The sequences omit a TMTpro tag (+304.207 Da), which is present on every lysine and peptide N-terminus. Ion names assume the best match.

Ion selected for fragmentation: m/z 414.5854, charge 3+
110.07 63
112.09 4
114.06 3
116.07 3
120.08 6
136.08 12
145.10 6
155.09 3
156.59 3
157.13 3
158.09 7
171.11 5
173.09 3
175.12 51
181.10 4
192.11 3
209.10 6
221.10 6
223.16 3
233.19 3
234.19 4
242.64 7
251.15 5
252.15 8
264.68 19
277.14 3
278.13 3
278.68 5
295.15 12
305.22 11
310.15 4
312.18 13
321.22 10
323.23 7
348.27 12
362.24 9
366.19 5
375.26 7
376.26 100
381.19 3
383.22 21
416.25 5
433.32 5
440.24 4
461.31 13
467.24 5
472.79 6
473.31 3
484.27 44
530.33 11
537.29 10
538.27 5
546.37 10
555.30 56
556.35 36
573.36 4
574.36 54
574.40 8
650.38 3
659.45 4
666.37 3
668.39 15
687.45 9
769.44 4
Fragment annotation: [(175.12, "y1 +R"), (312.18, "y2 +H"), (156.59, "y2++"), (383.22, "y3 +A"), (192.11, "y3++"), (484.27, "y4 +T"), (242.64, "y4++"), (555.30, "y5 +A"), (668.39, "y6 +L"), (769.44, "y7 +T"), (574.36, "b3 +APT"), (687.45, "b4 +L"), (158.09, "y1-NH3"), (295.15, "y2-NH3"), (366.19, "y3-NH3"), (467.24, "y4-NH3"), (537.29, "y5-H2O"), (538.27, "y5-NH3"), (650.38, "y6-H2O"), (556.35, "b3-H2O"), (145.10, "int AT-CO"), (173.09, "int AT"), (209.10, "int AH"), (310.15, "int TAH"), (381.19, "int ATAH"), (110.07, "Imm-H"), (112.09, "Imm-R-NH3")]
Top candidate: APTLATAHR, probability 99%
Calculated monoisotopic mass: 1240.7213 Da
Intensity explained: 58%
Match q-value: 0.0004
Protein match: Large neutral amino acids transporter small subunit 4 (Slc43a2, Q8CGA3)
Residues: 2-10
Taxon: Mus musculus
Measured neutral mass: 1240.734 Da
Stretches of unproven order: A1-P2

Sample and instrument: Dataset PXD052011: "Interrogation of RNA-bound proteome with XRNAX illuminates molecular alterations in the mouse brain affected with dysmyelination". The analysed material came from Mus musculus. The study used XRNAX RNA-protein interactome capture after UV crosslinking of mouse brain homogenates to profile RNA-bound proteins in dysmyelinated (shiverer) brain compared with wild type, alongside whole brain proteomics. Homogenization by cryo-pulverization or Dounce homogenization was also compared. Samples were TMT-multiplexed, so each run holds several conditions. Sample conditions: material: whole brain. The digesting enzyme was trypsin. Spectra from Q Exactive HF-X, fragmentation method HCD.